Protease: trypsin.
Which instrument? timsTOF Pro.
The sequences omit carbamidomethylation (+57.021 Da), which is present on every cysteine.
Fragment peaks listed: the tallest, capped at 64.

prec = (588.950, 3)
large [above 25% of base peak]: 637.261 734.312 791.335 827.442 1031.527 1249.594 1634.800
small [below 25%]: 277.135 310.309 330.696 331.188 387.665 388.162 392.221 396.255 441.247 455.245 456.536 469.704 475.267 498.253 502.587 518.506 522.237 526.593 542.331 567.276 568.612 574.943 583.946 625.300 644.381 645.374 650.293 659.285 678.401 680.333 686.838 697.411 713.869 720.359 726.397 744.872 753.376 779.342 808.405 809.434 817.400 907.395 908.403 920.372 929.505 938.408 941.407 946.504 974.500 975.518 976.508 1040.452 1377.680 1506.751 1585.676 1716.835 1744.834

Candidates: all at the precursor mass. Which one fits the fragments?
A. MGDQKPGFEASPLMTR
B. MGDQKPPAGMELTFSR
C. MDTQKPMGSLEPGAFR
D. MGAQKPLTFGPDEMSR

Pick D, MGAQKPLTFGPDEMSR.

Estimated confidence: secure, 99%
Fragment annotation: y6 at 734.31; y7 at 791.34; b8 at 827.44; y5 at 637.26; b10 at 1031.53; y11 at 1249.59; y8 at 938.41; y12 at 1377.68; y15 2+ at 817.40; y4 at 522.24; b7 at 726.40; b4 at 388.16; b9 at 974.50; y13 2+ at 753.38; b8-H2O at 809.43; y8 2+ at 469.70; y15-H2O 2+ at 808.41; y13-NH3 2+ at 744.87; b13 2+ at 686.84; y12-H2O 2+ at 680.33; y11 2+ at 625.30; y7-NH3 2+ at 387.67; y13 3+ at 502.59; b5-H2O at 498.25